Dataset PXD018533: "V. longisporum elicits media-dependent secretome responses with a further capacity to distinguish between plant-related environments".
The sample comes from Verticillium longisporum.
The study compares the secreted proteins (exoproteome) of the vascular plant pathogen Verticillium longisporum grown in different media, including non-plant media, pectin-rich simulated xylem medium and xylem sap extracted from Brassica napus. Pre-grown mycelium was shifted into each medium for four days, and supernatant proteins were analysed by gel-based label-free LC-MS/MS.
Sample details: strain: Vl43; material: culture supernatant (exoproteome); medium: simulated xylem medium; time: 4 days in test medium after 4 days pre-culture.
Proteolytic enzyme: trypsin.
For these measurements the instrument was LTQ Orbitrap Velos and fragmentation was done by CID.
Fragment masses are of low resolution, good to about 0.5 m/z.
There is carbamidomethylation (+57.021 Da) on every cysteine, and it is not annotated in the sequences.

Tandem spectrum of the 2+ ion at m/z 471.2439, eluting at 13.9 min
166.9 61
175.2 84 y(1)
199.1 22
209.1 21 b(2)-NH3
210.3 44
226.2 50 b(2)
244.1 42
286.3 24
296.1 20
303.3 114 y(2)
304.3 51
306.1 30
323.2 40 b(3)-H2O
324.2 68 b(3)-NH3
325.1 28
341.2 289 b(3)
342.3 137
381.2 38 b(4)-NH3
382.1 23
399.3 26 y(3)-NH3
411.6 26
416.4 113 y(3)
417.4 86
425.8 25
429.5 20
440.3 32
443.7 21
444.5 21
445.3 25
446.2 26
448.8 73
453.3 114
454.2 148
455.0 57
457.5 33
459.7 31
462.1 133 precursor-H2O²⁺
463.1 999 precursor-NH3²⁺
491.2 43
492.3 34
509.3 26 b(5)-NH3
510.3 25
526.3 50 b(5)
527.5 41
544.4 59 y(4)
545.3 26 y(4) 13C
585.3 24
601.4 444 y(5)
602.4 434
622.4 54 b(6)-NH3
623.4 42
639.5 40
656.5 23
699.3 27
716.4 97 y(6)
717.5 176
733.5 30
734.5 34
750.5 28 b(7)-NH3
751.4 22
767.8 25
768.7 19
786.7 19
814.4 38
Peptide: KN[Ammonia-loss]DGQLQR
Match probability: 0.65